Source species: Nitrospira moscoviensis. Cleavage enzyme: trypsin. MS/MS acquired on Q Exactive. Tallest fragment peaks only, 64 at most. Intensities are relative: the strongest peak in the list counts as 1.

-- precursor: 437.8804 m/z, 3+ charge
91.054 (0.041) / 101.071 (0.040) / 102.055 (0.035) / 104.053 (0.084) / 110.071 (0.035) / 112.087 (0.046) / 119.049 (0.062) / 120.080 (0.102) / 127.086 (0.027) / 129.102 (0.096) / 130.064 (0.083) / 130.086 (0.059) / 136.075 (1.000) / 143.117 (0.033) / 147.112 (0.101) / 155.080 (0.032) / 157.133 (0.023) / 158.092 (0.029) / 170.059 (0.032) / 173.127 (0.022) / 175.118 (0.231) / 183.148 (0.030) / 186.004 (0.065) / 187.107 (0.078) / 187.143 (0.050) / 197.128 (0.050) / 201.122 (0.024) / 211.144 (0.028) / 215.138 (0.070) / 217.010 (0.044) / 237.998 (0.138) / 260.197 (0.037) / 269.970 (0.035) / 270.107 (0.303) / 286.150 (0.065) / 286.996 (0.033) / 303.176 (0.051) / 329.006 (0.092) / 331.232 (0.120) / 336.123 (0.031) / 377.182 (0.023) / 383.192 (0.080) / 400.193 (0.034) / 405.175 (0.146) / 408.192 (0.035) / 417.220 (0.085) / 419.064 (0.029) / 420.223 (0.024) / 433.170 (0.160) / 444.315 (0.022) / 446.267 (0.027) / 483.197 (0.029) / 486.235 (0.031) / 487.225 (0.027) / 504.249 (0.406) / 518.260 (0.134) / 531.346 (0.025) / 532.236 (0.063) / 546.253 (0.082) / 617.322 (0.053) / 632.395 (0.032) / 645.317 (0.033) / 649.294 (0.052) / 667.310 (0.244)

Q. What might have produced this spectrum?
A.
1) LPGDYVYSNQR (prob. 99%)

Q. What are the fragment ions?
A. 175.118 = y(1), 303.176 = y(2), 417.220 = y(3), 504.249 = y(4), 667.310 = y(5), 211.144 = b(2), 383.192 = b(4), 546.253 = b(5), 645.317 = b(6), 158.092 = y(1)-NH3, 286.150 = y(2)-NH3, 400.193 = y(3)-NH3, 486.235 = y(4)-H2O, 487.225 = y(4)-NH3, 649.294 = y(5)-H2O, 183.148 = a(2), 518.260 = a(5), 127.086 = internal PG-CO, 155.080 = internal PG, 270.107 = internal PGD, 433.170 = internal PGDY, 532.236 = internal PGDYV, 101.071 = imm Q, 112.087 = imm R-NH3, 136.075 = imm Y

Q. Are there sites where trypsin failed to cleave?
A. No missed cleavages.

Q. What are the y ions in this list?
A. y1, y2, y3, y4 and y5.